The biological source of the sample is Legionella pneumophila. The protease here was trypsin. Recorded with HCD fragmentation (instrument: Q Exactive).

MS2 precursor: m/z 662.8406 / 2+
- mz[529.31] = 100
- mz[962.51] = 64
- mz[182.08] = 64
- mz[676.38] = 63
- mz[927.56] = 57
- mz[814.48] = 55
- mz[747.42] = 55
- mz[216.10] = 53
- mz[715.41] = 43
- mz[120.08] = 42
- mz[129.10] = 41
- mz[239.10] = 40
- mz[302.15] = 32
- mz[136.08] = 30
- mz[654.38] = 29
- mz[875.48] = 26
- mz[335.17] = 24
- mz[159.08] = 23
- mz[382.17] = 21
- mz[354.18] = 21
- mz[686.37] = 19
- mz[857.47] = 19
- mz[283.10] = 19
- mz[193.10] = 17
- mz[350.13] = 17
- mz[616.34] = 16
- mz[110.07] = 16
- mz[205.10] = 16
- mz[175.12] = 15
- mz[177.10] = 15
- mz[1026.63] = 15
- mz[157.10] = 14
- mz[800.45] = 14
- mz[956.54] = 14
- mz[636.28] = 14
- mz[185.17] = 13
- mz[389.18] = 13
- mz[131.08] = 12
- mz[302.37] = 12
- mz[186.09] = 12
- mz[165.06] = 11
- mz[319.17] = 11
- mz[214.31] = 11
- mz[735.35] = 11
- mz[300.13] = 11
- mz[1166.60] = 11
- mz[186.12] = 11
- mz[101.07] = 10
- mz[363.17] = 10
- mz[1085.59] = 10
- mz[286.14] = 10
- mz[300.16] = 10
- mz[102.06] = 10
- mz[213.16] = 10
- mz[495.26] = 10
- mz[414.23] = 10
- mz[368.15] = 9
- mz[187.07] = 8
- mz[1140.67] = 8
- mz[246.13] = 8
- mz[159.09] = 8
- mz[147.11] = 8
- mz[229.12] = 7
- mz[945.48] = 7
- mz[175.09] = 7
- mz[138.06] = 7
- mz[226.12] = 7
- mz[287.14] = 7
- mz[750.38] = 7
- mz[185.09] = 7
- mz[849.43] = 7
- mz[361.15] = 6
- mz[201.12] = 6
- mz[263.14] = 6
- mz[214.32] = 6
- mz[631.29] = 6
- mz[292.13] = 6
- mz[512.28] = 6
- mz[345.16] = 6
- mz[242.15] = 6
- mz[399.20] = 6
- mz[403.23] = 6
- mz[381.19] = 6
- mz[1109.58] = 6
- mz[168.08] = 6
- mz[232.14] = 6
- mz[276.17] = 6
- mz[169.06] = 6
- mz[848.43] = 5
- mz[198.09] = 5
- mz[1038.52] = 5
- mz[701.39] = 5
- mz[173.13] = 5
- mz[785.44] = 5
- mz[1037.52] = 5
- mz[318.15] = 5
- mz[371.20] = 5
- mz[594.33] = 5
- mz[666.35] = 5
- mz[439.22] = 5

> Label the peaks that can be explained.
y1: 175.12
y2: 232.14
y3: 319.17
y5: 529.31
y6: 676.38
y7: 747.42
y8: 875.48
y9: 962.51
y10: 1109.58
y11: 1166.60
b2: 159.08
b3: 216.10
b4: 363.17
y3-NH3: 302.15
y5-NH3: 512.28
y9-NH3: 945.48
b3-H2O: 198.09
b4-H2O: 345.16
b7-H2O: 631.29
a2: 131.08
a4: 335.17
int SQA: 287.14
int GFS: 292.13
imm. Q: 101.07
imm. F: 120.08

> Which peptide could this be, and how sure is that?
- SAGFSQAFPISGR, probability 99%
Likely also present: QGNVLVVNVVER (2+), giving b2 186.09, b3 300.13, b4 399.20, y3 403.23, y5 616.34, y6 715.41, y7 814.48, y8 927.56, y9 1026.63, y10 1140.67